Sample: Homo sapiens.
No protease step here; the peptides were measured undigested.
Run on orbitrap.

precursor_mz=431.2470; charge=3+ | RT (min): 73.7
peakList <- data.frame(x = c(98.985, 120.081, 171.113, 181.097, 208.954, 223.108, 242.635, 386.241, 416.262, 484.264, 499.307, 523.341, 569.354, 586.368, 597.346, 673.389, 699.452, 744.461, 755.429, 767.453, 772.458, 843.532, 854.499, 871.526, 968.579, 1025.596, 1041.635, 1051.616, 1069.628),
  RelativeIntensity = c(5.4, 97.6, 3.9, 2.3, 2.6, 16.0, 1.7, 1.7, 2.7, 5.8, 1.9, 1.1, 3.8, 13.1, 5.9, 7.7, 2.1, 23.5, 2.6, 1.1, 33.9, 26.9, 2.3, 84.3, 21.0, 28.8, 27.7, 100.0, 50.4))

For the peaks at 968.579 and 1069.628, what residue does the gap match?
With a residue mass of 101.048, threonine (T) matches the gap of 101.049.

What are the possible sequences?
RRFVNVVPTFG [0.99]

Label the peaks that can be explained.
120.08 imm F, 223.11 y2, 673.39 b5, 744.46 a6, 755.43 b6-NH3, 772.46 b6, 843.53 a7, 854.50 b7-NH3, 871.53 b7, 968.58 b8, 1041.64 a9, 1051.62 b9-H2O, 1069.63 b9

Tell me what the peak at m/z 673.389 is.
That's b5 at m/z 673.389, in other words the first 5 residues (RRFVN), charge 1+.